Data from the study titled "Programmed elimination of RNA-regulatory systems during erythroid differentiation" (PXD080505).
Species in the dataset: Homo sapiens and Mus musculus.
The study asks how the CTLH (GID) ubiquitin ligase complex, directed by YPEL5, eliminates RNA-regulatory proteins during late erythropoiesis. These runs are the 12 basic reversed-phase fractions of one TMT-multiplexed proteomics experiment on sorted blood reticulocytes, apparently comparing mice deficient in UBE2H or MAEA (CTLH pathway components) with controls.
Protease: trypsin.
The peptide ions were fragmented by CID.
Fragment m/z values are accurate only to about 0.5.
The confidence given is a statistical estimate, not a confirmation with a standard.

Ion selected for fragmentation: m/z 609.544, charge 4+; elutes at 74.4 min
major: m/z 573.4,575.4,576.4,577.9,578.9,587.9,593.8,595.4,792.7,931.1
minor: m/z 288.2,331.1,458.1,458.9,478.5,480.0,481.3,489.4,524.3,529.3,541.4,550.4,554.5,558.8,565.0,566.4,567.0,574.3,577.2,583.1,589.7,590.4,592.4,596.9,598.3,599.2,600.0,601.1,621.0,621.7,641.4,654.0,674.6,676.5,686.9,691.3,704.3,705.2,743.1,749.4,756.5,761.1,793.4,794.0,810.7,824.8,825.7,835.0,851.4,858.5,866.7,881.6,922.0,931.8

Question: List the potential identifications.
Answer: [TMT6plex]-DIDMFSM[Oxidation]C[Carbamidomethyl]EHHLVPFVGR
Confidence: 99%

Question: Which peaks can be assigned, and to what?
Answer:
- y3, 331.1
- y4, 478.5
- y5, 575.4
- y5++, 288.2
- y6, 674.6
- y12++, 749.4
- y13++, 793.4
- y14++, 866.7
- b2, 458.1
- b3, 573.4
- b4, 704.3
- b5, 851.4
- b10++, 756.5
- b11++, 824.8
- b12++, 881.6
- b12+++, 587.9
- b13++, 931.1
- b13-H2O++, 922.0
- b4 13C, 705.2